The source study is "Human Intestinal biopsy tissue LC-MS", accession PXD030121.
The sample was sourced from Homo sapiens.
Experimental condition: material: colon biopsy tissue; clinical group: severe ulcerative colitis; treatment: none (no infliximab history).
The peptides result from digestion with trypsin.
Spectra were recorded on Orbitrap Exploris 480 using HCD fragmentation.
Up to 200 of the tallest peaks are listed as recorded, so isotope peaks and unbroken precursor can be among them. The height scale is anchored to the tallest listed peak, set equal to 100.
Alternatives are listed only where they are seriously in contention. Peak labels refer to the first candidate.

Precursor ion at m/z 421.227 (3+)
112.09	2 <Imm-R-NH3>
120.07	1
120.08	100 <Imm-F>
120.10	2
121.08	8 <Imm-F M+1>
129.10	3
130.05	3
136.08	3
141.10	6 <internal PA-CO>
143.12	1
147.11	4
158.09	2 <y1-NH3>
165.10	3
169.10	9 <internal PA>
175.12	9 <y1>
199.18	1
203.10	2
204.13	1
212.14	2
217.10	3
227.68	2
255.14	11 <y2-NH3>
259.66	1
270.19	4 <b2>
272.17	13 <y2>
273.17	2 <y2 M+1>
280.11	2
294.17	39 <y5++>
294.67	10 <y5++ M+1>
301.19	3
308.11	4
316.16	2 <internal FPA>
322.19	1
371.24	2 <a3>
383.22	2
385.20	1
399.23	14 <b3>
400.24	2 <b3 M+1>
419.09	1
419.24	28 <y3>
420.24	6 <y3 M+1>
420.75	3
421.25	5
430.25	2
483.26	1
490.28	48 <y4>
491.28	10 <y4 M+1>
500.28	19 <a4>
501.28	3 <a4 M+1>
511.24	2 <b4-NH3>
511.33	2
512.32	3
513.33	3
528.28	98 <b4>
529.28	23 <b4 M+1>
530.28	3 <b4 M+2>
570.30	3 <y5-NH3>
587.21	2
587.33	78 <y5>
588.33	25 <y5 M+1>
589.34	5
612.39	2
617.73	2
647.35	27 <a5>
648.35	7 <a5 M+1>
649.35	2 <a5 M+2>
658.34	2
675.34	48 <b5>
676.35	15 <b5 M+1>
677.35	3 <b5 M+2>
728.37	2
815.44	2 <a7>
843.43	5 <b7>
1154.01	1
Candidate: RLEEFPAFPR
Estimated probability: 99%
Theoretical neutral mass: 1260.6615 Da
Bonds covered: 8 of 9
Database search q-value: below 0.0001
Stretches of unproven order: R1-L2